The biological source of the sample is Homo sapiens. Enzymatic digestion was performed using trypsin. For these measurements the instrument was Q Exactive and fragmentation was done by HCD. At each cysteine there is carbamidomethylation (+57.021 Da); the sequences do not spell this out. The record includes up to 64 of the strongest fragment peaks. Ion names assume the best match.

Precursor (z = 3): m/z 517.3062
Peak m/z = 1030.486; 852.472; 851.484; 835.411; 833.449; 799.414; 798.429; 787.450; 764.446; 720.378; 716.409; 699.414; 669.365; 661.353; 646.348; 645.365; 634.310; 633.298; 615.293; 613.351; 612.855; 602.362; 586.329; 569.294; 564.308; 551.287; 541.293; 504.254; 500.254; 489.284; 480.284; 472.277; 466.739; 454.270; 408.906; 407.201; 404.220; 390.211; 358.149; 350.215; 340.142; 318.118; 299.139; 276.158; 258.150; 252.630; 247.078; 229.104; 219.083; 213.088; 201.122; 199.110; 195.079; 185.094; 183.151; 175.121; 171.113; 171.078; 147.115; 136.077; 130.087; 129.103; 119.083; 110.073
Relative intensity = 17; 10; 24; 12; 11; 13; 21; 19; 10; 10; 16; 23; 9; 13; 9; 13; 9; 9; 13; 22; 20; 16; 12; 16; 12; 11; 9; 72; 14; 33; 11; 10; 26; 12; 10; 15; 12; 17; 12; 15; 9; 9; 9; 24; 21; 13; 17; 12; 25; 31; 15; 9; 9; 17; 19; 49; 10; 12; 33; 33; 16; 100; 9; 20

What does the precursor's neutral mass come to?
Neutral mass = 3 × (m/z − 1.00728) = 1548.897 Da.

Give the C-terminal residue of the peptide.
Arginine, R.

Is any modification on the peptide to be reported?
No, none to report.

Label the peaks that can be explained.
- 175.121: y1
- 489.284: y5
- 851.484: b9
- 699.414: y7
- 390.211: y4
- 602.362: y6
- 716.409: y15-NH3++
- 350.215: y7++
- 454.270: b4
- 833.449: b9-H2O
- 171.113: a2
- 764.446: b8
- 199.110: b2

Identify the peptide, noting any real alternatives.
TPVRPAAASPIVSGAR
Reliability: 99%

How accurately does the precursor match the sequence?
The error is +14.9 ppm relative to the theoretical m/z of 517.2985.